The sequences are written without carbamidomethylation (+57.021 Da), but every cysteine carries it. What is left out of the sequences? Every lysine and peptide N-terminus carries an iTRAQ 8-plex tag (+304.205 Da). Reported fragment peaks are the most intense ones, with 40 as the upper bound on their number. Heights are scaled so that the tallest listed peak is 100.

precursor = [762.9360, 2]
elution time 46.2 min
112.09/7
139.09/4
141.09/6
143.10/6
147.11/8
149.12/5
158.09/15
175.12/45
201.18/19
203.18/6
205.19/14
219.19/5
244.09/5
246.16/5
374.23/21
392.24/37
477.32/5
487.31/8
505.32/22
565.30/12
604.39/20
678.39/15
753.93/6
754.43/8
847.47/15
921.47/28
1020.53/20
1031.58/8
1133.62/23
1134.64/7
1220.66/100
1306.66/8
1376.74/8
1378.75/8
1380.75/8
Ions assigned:
| m/z | ion |
|---|---|
| 175.12 | y1 |
| 392.24 | b1 |
| 921.47 | y8 |
| 1133.62 | y10 |
| 505.32 | b2 |
| 1020.53 | y9 |
| 604.39 | b3 |
| 678.39 | y6 |
| 847.47 | b5 |
| 158.09 | y1-17 |
| 565.30 | y5 |
| 487.31 | b2-18 |
| 1031.58 | b7 |
| 754.43 | p-17(2+) |
| 112.09 | R-17 immonium |
| 753.93 | p-18(2+) |
| 246.16 | y2 |
| 244.09 | internal NE |
| 477.32 | a2 |
Match: SLVNELAFTAR
ID confidence: 0.99
Monoisotopic mass: 1523.8614 Da
Precursor mass error: -2.6 ppm
Intensity explained: 56%
Specificity: one end was not made by the enzyme
Residues whose order the peaks leave open: N4-E5, F8-T9

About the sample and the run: The digestion used trypsin. Mass spectrometer used: Q Exactive.